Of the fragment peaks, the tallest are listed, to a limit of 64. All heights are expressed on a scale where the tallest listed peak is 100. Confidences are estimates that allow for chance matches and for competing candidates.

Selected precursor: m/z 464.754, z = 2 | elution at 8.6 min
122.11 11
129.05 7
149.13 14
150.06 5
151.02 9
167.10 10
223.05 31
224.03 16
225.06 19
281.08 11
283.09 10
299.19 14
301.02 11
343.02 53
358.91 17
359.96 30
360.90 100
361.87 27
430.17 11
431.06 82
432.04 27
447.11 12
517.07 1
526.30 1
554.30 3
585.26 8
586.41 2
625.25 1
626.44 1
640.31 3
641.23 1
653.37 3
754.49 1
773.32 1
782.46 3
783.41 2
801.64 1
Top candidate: GATLPGAWR (tentative); M[+15.9949]QRVPGPK (doubtful)
Explained peaks (top candidate):
122.11 11 ?
129.05 7 b2
149.13 14 ?
150.06 5 ?
151.02 9 ?
167.10 10 ?
223.05 31 ?
224.03 16 ?
225.06 19 ?
281.08 11 ?
283.09 10 ?
299.19 14 ?
301.02 11 ?
343.02 53 b4 or y2-H2O
358.91 17 ?
359.96 30 ?
360.90 100 y2
361.87 27 y2 13C
430.17 11 ?
431.06 82 ?
432.04 27 ?
447.11 12 ?
517.07 1 ?
526.30 1 ?
554.30 3 ?
585.26 8 ?
586.41 2 ?
625.25 1 ?
626.44 1 ?
640.31 3 ?
641.23 1 ?
653.37 3 ?
754.49 1 ?
773.32 1 ?
782.46 3 y7-H2O
783.41 2 ?
801.64 1 ?

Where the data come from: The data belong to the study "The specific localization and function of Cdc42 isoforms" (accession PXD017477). The sample was sourced from Homo sapiens. Recorded for this sample: strain: HEK; material: cell lysate; extract: GFP-Trap immunoprecipitation, on-bead trypsin/LysC digest; time: 2 days after transfection. The sample was digested using trypsin. For these measurements the instrument was Orbitrap Fusion and fragmentation was done by HCD. Fragment tolerance: 0.5 m/z.